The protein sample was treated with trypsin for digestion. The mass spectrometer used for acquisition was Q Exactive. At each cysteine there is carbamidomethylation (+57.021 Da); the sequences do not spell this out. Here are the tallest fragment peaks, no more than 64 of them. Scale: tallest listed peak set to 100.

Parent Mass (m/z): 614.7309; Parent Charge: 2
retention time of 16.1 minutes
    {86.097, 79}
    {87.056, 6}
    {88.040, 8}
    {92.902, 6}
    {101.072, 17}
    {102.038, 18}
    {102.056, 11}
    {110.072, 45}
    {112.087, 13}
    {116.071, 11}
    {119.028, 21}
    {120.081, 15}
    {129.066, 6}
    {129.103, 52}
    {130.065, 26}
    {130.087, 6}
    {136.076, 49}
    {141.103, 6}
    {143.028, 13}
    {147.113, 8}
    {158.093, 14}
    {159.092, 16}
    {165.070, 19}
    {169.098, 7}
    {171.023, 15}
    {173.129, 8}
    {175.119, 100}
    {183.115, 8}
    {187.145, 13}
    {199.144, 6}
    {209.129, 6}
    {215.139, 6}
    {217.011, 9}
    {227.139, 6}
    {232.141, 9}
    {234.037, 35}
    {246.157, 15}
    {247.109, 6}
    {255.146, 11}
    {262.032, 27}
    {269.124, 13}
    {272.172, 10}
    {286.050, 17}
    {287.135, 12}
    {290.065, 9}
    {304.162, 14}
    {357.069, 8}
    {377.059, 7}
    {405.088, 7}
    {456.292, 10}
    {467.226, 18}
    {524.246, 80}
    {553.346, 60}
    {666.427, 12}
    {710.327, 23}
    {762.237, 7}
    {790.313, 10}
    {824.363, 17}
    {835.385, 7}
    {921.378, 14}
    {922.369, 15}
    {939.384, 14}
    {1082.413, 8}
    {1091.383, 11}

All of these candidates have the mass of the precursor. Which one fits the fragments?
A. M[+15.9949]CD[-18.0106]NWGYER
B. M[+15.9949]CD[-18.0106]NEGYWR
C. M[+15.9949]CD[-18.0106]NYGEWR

Select A (M[+15.9949]CD[-18.0106]NWGYER). The number of matched b and y ions is 9 for A, 5 for B and 5 for C.

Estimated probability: 90%
Labelled peaks: 175.119 [y1], 524.246 [y4], 136.076 [Imm-Y], 710.327 [y5], 467.226 [y3], 824.363 [y6], 159.092 [Imm-W], 158.093 [y1-NH3], 921.378 [y7], 304.162 [y2], 112.087 [Imm-R-NH3], 287.135 [y2-NH3], 102.056 [Imm-E], 290.065 [b2-H2O], 762.237 [b6], 405.088 [b3], 87.056 [Imm-N]